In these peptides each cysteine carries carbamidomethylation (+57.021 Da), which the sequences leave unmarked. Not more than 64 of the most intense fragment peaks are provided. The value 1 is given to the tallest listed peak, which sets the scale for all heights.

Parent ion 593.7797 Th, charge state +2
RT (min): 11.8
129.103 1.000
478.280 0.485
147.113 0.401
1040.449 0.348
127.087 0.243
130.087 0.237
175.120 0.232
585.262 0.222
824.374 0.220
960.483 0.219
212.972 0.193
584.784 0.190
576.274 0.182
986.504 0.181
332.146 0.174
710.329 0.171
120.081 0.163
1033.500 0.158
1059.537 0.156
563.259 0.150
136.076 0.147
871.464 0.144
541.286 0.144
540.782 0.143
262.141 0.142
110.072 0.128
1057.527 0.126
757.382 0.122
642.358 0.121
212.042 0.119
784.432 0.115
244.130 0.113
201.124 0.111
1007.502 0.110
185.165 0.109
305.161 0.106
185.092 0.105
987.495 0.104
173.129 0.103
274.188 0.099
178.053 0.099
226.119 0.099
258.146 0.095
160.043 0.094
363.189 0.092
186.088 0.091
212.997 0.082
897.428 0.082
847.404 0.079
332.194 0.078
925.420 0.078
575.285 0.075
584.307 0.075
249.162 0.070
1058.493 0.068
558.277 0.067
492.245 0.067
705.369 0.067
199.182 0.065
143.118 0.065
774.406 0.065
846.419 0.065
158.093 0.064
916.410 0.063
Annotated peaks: y1-H2O (129.103) | y1 (147.113) | b8 (1040.449) | y1-NH3 (130.087) | parent-NH3++ (585.262) | b6 (824.374) | b5 (710.329) | Imm-F (120.081) | b4 (563.259) | Imm-Y (136.076) | y2 (262.141) | y2-H2O (244.130) | y3 (363.189) | a7 (897.428) | b7 (925.420) | y7 (916.410)
ID: NRYEFNTDK 99%
Molecular formula: C51H75N15O18
Precursor mass error: +2.9 ppm
Matched intensity: 38%
Bonds covered: 6 of 8
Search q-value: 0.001
Taxon: Danio rerio
Neutral mass: 1185.545 Da
Order not fixed by the main ion series: N1-R2, Y3-E4

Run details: The sample originates from Danio rerio. GI tract homogenized in 1% SDS with sonication; proteins run ~2 cm into 12% SDS-PAGE, in-gel reduction, alkylation and trypsin digestion; peptides extracted with formic acid/acetonitrile; label-free LC-MS/MS on Q Exactive HF. Conditions of this sample: material: gastrointestinal tract. The protein sample was treated with trypsin for digestion. Fragmentation was carried out by HCD, with Q Exactive HF as the instrument.